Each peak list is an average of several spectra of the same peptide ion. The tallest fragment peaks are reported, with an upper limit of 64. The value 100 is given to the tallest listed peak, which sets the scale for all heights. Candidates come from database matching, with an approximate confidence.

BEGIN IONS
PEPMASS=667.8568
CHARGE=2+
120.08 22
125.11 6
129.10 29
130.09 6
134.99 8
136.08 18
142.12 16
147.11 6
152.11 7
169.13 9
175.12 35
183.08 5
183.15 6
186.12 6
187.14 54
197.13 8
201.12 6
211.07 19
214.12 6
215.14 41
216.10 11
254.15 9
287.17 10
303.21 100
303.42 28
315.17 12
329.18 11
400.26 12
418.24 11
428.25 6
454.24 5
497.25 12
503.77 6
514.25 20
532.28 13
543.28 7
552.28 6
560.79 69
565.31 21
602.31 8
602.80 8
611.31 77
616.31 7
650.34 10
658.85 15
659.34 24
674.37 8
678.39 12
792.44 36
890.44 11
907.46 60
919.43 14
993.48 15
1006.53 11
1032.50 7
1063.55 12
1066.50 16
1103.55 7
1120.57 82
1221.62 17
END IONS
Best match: LTGGVDNLFDKR
Confidence in the match: almost certain
Modified residues: none | Calculated monoisotopic mass: 1333.6990 Da | Share of listed intensity explained: 75% | Protein: Ferrienterobactin receptor (fepA, P05825) | Protein positions: 693-704 | Protein's organism: Escherichia coli
Peaks accounted for:
175.12,y1
303.21,y2
418.24,y3
565.31,y4
678.39,y5
792.44,y6
907.46,y7
454.24,y7 2+
1006.53,y8
503.77,y8 2+
1063.55,y9
532.28,y9 2+
1120.57,y10
560.79,y10 2+
1221.62,y11
611.31,y11 2+
215.14,b2
329.18,b4
428.25,b5
543.28,b6
1032.50,b10
890.44,y7-NH3
1103.55,y10-NH3
552.28,y10-NH3 2+
602.31,y11-H2O 2+
602.80,y11-NH3 2+
197.13,b2-H2O
254.15,b3-H2O
187.14,a2
400.26,a5
658.85,parent-H2O 2+
659.34,parent-NH3 2+
214.12,int GGV
216.10,int TGG
315.17,int TGGV
120.08,Imm-F

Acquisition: The sample was sourced from Escherichia coli. Method used for fragmentation: HCD.